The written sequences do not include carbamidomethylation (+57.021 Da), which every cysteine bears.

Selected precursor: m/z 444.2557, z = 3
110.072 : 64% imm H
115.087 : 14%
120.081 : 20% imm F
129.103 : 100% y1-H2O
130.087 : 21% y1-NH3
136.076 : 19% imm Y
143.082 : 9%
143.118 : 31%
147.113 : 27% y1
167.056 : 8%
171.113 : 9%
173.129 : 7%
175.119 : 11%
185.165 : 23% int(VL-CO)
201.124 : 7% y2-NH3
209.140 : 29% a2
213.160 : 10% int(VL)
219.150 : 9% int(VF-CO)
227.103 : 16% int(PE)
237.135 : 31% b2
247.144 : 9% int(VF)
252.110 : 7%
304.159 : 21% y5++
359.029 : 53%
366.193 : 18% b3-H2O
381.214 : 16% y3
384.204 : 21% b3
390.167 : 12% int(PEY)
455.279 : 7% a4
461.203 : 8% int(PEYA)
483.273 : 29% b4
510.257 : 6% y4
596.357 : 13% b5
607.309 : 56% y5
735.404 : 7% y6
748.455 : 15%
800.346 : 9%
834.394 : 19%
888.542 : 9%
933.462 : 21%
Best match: HVFVLKPEYAK
Probability: 0.99
Mods: none | Monoisotopic mass: 1329.7445 Da | Error: +0.6 ppm | Bonds covered: 8 of 10 | From protein: Hypoxanthine-guanine phosphoribosyltransferase, putative (Tb10.70.6660, Q38CA1) | Residues: 218-228 | Measured neutral mass: 1329.745 Da

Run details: Taxonomy: Trypanosoma brucei. Recorded for this sample: material: cells; time: bloodstream form. Proteins were cut into peptides with trypsin. The mass spectrometer used for acquisition was Q Exactive. Peaks come from MaxQuant's processed lists, in which most multiply charged fragments are given as 1+.